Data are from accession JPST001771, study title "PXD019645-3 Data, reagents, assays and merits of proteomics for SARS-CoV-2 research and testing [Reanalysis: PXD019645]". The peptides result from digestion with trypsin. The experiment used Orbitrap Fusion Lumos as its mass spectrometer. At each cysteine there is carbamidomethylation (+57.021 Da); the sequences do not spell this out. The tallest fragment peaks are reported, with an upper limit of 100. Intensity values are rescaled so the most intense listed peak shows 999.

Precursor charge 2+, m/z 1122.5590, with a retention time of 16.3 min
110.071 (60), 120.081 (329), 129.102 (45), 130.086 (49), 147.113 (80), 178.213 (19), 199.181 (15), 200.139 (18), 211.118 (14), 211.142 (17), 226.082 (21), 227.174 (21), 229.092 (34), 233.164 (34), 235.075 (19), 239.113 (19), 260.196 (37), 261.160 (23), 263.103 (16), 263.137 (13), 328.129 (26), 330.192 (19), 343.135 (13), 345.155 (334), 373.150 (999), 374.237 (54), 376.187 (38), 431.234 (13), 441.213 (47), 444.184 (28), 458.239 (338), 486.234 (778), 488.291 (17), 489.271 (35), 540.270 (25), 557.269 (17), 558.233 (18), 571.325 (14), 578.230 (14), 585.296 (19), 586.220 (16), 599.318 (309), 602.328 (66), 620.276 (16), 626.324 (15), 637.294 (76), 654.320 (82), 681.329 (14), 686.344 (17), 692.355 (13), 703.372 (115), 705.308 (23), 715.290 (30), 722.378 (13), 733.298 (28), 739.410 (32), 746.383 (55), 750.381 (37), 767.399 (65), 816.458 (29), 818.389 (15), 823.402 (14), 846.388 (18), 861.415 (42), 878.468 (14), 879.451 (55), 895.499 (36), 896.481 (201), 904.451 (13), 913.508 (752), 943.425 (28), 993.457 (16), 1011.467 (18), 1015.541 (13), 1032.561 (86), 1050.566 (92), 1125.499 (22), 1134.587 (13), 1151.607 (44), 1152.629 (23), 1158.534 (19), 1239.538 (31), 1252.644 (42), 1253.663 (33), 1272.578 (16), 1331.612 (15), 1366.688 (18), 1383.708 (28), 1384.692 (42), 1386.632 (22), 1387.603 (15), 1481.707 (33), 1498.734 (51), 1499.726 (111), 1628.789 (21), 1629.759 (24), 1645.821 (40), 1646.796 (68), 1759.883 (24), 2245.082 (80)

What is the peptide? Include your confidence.
[Gln->pyro-Glu]-QNFLLFDMTTHPLTNNNIK (prob. 99%)

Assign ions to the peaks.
{"373.150": "b3", "486.234": "b4", "913.508": "y8", "458.239": "a4", "345.155": "a3", "120.081": "imm(F)", "599.318": "b5", "896.481": "y8-NH3", "703.372": "y6", "1050.566": "y9", "1032.561": "y9-H2O", "654.320": "internal-PLTNNN", "147.113": "y1", "602.328": "y5", "110.071": "imm(H)", "746.383": "b6", "374.237": "y3", "1498.734": "y13", "130.086": "y1-NH3", "129.102": "y1-H2O", "1151.607": "y10", "861.415": "b7", "1252.644": "y11", "1645.821": "y14", "376.187": "internal-LFD", "260.196": "y2", "895.499": "y8-H2O", "489.271": "internal-LLFD", "233.164": "internal-FL-CO", "229.092": "internal-NN", "1481.707": "y13-NH3", "816.458": "y7", "1383.708": "y12", "444.184": "internal-TNNN", "261.160": "internal-FL", "226.082": "b2", "1628.789": "y14-NH3", "227.174": "internal-LL", "585.296": "y5-NH3", "239.113": "internal-TH", "1366.688": "y12-NH3", "488.291": "y4", "211.142": "internal-PL", "686.344": "y6-NH3", "263.103": "internal-FD", "1331.612": "b11", "199.181": "internal-LL-CO", "823.402": "y14++", "571.325": "a5", "211.118": "internal-TH-CO", "1134.587": "y10-NH3", "343.135": "internal-NNN", "692.355": "y12++"}

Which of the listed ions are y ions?
y1, y2, y3, y4, y5, y6, y7, y8, y9, y10, y11, y12, y13 and y14.

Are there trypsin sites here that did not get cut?
It has none.

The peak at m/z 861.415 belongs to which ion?
It is b7 at m/z 861.415: the first 7 residues (QNFLLFD), charge 1+.